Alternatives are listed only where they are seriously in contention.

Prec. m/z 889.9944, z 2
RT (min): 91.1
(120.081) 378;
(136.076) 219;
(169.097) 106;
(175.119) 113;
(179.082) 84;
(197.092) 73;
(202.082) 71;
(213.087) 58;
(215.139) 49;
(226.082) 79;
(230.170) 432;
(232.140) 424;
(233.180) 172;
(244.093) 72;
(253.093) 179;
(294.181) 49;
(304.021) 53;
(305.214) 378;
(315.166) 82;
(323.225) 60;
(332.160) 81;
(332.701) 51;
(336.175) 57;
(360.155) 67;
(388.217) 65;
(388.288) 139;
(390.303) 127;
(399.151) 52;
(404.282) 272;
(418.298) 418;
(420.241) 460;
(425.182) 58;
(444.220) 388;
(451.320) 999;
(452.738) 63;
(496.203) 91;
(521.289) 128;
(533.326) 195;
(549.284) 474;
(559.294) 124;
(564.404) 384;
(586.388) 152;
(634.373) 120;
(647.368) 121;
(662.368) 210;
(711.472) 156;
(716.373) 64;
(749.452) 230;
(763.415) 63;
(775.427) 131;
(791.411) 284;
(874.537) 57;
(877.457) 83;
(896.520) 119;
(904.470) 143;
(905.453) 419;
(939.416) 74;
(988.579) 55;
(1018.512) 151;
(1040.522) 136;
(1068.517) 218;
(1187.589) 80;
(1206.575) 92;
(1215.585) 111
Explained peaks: y1 (451.320), b2 (549.284), b1 (420.241), b5 (905.453), y2 (564.404), intact tag (305.214), Imm-F (120.081), b4 (791.411), Imm-Y (136.076), b6 (1068.517), b3 (662.368), y3 (711.472), a6 (1040.522), a2 (521.289), a3 (634.373), b7 (1215.585), a5 (877.457), a7 (1187.589), internal-EN-H2O (226.082), internal-EN (244.093), a4 (763.415), internal-NYF (425.182), y4 (874.537), y5 (988.579)
Candidate sequences: {"(tmtpro)-DELENYFIK(tmtpro)": "very high, 99%"}
Modifications: a TMTpro tag on the N-terminus and a TMTpro tag on K9 | Precursor mass error: -0.3 ppm | Explained intensity: 51% | Bonds covered: 8 of 8 | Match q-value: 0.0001 | Order taken from the database: none

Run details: Sample from Rattus norvegicus. Sample conditions: strain: Wistar (RjHan:WI), male; material: liver; fraction: 2. Digestion: trypsin. Acquisition: HCD on Q Exactive HF.